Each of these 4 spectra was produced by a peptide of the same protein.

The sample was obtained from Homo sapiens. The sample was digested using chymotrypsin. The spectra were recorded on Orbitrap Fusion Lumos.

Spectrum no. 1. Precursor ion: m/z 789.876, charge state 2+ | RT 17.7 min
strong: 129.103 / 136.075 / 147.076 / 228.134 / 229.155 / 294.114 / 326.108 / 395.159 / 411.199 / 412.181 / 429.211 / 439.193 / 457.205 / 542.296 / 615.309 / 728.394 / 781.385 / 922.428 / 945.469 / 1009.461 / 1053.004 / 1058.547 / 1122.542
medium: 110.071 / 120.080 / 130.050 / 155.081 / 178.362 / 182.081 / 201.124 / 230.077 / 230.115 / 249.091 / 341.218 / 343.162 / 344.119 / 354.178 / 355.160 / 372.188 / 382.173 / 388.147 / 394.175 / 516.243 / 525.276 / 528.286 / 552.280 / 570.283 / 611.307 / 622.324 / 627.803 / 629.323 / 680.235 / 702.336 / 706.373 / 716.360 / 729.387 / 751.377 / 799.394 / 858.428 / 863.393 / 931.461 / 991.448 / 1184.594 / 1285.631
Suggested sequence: GGDGGLLSGNEKVTM[+15.9949]Q
Confidence in the match: confident
Also possible: none
Ion assignments: 147.076 [y1], 294.114 [y2], 395.159 [y3], 622.324 [y5], 751.377 [y6], 922.428 [y8], 1009.461 [y9], 1122.542 [y10], 230.077 [b3], 344.119 [b5], 457.205 [b6], 570.283 [b7], 1184.594 [b13], 1285.631 [b14], 130.050 [y1-NH3], 230.115 [y2-CH4SO], 858.428 [y8-CH4SO], 945.469 [y9-CH4SO], 991.448 [y9-H2O], 1058.547 [y10-CH4SO], 326.108 [b5-H2O], 439.193 [b6-H2O], 552.280 [b7-H2O], 429.211 [a6], 542.296 [a7], 201.124 [LS internal], 228.134 [GGL internal], 249.091 [TM[+15.9949] internal], 341.218 [GGLL internal], 343.162 [DGGL internal], 354.178 [NEK-H2O internal], 372.188 [NEK internal], 388.147 [SGNE internal]

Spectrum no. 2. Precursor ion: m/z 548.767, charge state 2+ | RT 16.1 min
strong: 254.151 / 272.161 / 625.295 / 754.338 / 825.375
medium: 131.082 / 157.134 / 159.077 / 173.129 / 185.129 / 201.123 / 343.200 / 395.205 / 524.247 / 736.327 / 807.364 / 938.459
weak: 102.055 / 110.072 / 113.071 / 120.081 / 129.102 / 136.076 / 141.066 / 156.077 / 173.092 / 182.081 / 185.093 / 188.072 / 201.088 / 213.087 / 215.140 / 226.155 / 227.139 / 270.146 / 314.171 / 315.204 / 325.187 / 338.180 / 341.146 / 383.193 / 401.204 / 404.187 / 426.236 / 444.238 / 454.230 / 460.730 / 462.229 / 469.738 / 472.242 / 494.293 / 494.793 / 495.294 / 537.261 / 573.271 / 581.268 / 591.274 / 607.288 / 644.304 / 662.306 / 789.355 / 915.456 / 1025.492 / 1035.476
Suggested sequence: ASLAETEGRY
Confidence in the match: confident
Also possible: none
Ion assignments: 182.081 [y1], 338.180 [y2], 395.205 [y3], 524.247 [y4], 625.295 [y5], 754.338 [y6], 825.375 [y7], 938.459 [y8], 469.738 [y8^2+], 1025.492 [y9], 159.077 [b2], 272.161 [b3], 343.200 [b4], 472.242 [b5], 915.456 [b9], 607.288 [y5-H2O], 736.327 [y6-H2O], 807.364 [y7-H2O], 404.187 [y7-H2O^2+], 460.730 [y8-H2O^2+], 141.066 [b2-H2O], 254.151 [b3-H2O], 325.187 [b4-H2O], 454.230 [b5-H2O], 131.082 [a2], 315.204 [a4], 157.134 [LA-CO internal], 173.092 [AE-CO internal], 173.129 [SL-CO internal], 185.129 [LA internal], 201.088 [AE internal], 201.123 [SL internal], 314.171 [LAE internal], 401.204 [SLAE internal], 102.055 [imm E], 136.076 [imm Y]

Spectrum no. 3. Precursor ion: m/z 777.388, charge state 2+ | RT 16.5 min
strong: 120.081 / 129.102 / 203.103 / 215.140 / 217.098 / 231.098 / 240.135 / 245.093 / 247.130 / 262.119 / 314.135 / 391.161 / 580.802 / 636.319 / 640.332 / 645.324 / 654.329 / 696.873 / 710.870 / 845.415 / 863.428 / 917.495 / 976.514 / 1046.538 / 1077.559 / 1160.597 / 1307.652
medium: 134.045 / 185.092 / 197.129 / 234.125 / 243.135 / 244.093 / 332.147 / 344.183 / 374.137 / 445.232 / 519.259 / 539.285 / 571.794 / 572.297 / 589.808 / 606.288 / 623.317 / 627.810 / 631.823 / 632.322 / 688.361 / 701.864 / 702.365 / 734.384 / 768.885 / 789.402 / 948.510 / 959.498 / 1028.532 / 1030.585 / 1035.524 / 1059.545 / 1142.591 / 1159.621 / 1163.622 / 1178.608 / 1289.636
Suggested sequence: FNEKSKELTTEID
Confidence in the match: confident
Also possible: none
Ion assignments: 134.045 [y1], 247.130 [y2], 1035.524 [y9], 1163.622 [y10], 262.119 [b2], 391.161 [b3], 519.259 [b4], 606.288 [b5], 734.384 [b6], 863.428 [b7], 976.514 [b8], 1077.559 [b9], 539.285 [b9^2+], 1178.608 [b10], 589.808 [b10^2+], 1307.652 [b11], 654.329 [b11^2+], 710.870 [b12^2+], 245.093 [b2-NH3], 374.137 [b3-NH3], 845.415 [b7-H2O], 1059.545 [b9-H2O], 1160.597 [b10-H2O], 580.802 [b10-H2O^2+], 1289.636 [b11-H2O], 645.324 [b11-H2O^2+], 701.864 [b12-H2O^2+], 702.365 [b12-NH3^2+], 234.125 [a2], 185.092 [TT-H2O internal], 197.129 [LT-H2O internal], 203.103 [TT internal], 215.140 [LT internal], 231.098 [TE internal], 243.135 [EL internal], 244.093 [NE internal], 314.135 [TTE-H2O internal], 332.147 [TTE internal], 344.183 [ELT internal], 445.232 [ELTT internal], 120.081 [imm F]

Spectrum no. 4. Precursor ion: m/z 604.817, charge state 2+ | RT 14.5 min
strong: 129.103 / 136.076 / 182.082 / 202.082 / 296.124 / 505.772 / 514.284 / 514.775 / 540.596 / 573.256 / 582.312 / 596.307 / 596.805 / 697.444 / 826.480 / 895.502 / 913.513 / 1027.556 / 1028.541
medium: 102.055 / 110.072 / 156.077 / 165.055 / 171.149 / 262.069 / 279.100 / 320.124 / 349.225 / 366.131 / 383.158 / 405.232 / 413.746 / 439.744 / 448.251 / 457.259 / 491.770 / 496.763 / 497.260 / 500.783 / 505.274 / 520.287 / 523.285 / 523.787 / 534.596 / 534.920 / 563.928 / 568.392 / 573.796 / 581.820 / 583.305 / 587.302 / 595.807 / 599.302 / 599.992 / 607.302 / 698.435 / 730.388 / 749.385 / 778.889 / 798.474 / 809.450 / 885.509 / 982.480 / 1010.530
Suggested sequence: KVRALEESNY
Confidence in the match: confident
Also possible: none
Ion assignments: 182.082 [y1], 296.124 [y2], 383.158 [y3], 568.392 [b5], 697.444 [b6], 349.225 [b6^2+], 826.480 [b7], 413.746 [b7^2+], 913.513 [b8], 457.259 [b8^2+], 1027.556 [b9], 514.284 [b9^2+], 279.100 [y2-NH3], 366.131 [y3-NH3], 809.450 [b7-NH3], 405.232 [b7-NH3^2+], 895.502 [b8-H2O], 448.251 [b8-H2O^2+], 1010.530 [b9-NH3], 505.274 [b9-H2O^2+], 505.772 [b9-NH3^2+], 595.807 [prec-H2O^2+], 596.307 [prec-NH3^2+], 202.082 [SN internal], 102.055 [imm E], 136.076 [imm Y], 596.805 [prec-NH3^2+ 13C]

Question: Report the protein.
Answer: Keratin, type I cytoskeletal 10 (KRT10, P13645).

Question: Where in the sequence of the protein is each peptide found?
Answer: GGDGGLLSGNEKVTMQ (136-151), KVRALEESNY (163-172), FNEKSKELTTEID (340-352), ASLAETEGRY (391-400).

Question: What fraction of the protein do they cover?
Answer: Of the 584 residues in the protein, the peptides cover 49, or 8%.